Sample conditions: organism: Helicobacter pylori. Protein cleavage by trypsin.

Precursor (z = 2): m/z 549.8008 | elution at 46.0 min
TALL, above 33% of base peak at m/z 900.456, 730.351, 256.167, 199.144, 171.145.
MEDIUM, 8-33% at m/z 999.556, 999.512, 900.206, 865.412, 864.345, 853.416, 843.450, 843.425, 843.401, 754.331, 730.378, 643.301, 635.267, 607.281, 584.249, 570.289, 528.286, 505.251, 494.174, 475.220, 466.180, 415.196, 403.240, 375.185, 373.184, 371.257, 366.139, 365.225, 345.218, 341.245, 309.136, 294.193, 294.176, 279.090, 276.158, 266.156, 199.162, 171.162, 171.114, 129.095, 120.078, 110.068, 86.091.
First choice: VVGISDYAFK
How sure: almost certain, 99%
Mods: none | Formula: C52H79N11O15 | Calculated monoisotopic mass: 1097.5757 Da | Intensity explained: 44% | Backbone bonds with an ion: 8 of 9 | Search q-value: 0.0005 | Precursor neutral mass: 1097.587 Da | Residues whose order the peaks leave open: F9-K10
Fragment annotation:
  294.176 y2
  365.225 y3
  528.286 y4
  643.301 y5
  730.351 y6
  843.425 y7
  900.456 y8
  999.512 y9
  199.144 b2
  256.167 b3
  171.114 GI internal
  120.078 immonium F